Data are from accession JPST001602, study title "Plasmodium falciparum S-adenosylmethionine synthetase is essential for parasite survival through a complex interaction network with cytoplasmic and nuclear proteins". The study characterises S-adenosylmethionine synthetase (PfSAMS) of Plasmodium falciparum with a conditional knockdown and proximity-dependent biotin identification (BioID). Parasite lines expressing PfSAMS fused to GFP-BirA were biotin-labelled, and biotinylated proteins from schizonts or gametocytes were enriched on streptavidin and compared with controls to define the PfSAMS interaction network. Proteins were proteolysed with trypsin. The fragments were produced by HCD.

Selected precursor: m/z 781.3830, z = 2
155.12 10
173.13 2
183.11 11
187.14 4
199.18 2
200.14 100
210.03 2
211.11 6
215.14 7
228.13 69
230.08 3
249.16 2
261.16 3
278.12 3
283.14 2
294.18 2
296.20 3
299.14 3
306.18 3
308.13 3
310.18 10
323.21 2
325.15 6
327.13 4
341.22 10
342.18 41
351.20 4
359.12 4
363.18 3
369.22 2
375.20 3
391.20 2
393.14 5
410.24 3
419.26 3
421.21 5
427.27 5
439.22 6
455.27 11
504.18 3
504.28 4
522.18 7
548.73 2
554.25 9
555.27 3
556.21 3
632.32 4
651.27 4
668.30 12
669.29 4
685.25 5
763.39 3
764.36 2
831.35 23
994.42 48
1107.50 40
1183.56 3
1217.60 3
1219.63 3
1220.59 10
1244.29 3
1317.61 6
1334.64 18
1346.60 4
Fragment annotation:
y2 +YK 310.18
y3 +E 439.22
y4 +D 554.25
y5 +N 668.30
y6 +Y 831.35
y7 +Y 994.42
y8 +I 1107.50
y9 +I 1220.59
y10 +N 1334.64
b2 +NI 228.13
b3 +N 342.18
b4 +I 455.27
y3-H2O 421.21
y10-NH3 1317.61
b2-NH3 211.11
b3-NH3 325.15
a2 200.14
a4 427.27
int(ND) 230.08
int(YN) 278.12
int(INI) 341.22
int(NDE) 359.12
int(YND) 393.14
int(NIIY) 504.28
int(YNDE) 522.18
int(YYND) 556.21
Match: NINIIYYNDEYK
Certainty: confident
PTMs: none
Theoretical neutral mass: 1560.7460 Da